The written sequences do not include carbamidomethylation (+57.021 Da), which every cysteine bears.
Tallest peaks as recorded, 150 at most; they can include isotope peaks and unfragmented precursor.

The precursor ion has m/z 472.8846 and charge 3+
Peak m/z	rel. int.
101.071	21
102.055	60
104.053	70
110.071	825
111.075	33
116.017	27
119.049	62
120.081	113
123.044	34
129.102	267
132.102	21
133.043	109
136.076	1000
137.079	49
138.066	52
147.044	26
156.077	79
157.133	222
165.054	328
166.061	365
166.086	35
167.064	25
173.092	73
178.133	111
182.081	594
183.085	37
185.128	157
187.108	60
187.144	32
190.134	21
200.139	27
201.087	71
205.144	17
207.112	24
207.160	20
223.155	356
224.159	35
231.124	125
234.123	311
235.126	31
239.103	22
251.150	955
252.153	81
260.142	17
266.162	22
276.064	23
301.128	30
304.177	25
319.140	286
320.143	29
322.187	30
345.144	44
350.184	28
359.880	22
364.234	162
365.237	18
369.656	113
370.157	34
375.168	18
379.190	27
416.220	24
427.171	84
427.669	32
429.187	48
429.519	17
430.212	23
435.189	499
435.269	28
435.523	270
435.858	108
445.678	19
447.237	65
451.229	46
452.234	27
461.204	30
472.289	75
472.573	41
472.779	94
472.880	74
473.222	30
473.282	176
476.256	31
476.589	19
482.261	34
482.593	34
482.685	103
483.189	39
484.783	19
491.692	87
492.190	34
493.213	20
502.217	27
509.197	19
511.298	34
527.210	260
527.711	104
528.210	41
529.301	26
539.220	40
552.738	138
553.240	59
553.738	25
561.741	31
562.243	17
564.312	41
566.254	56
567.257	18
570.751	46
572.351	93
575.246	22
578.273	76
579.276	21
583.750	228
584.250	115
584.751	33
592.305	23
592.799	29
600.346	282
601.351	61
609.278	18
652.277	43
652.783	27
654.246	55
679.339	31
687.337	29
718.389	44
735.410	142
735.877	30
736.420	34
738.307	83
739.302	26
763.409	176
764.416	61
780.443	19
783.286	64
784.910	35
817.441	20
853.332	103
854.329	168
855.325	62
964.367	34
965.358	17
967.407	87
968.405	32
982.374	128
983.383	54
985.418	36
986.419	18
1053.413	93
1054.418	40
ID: LHLAEDCMKHY 99%
Theoretical neutral mass: 1415.6326 Da
Error: -0.4 ppm
Matched intensity: 61%
Cleavages seen: 10 of 10
Organism: Homo sapiens
Measured neutral mass: 1415.632 Da
Order taken from the database: none
Fragment matches: 182.081 y1, 319.140 y2, 447.237 y3, 578.273 y4, 738.307 y5, 369.656 y5++, 853.332 y6, 427.171 y6++, 982.374 y7, 491.692 y7++, 1053.413 y8, 527.210 y8++, 583.750 y9++, 652.277 y10++, 435.189 y10+++, 251.150 b2, 364.234 b3, 435.269 b4, 564.312 b5, 679.339 b6, 301.128 y2-H2O, 430.212 y3-NH3, 964.367 y7-H2O, 965.358 y7-NH3, 482.685 y7-H2O++, 609.278 b10-H2O++, 223.155 a2, 157.133 internal LA-CO, 173.092 internal AE-CO, 185.128 internal LA, 201.087 internal AE, 260.142 internal MK, 266.162 internal KH, 276.064 internal DC, 322.187 internal HLA, 451.229 internal HLAE, 102.055 imm. E, 104.053 imm. M, 110.071 imm. H, 133.043 imm. C(cam), 136.076 imm. Y, 111.075 imm. H iso1, 137.079 imm. Y iso1, 183.085 y1 iso1, 224.159 a2 iso1, 252.153 b2 iso1, 320.143 y2 iso1, 365.237 b3 iso1, 370.157 y5++ iso1, 427.669 y6++ iso1, 435.523 y10+++ iso1, 435.858 y10+++ iso2, 452.234 internal HLAE iso1, 483.189 y7-H2O++ iso1, 492.190 y7++ iso1, 527.711 y8++ iso1, 528.210 y8++ iso2, 579.276 y4 iso1, 584.250 y9++ iso1, 584.751 y9++ iso2, 652.783 y10++ iso1, 983.383 y7 iso1, 1054.418 y8 iso1

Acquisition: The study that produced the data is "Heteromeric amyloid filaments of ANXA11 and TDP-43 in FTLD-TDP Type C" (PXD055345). Species sampled: Homo sapiens. Recorded for this sample: material: prefrontal cortex, sarkosyl-insoluble filament extract; clinical group: FTLD-TDP type C; extract: sarkosyl-insoluble, chymotrypsin digest; fraction: 3. Protein digestion was performed with chymotrypsin. The mass spectrometer used was Q Exactive Plus, with HCD as the fragmentation method.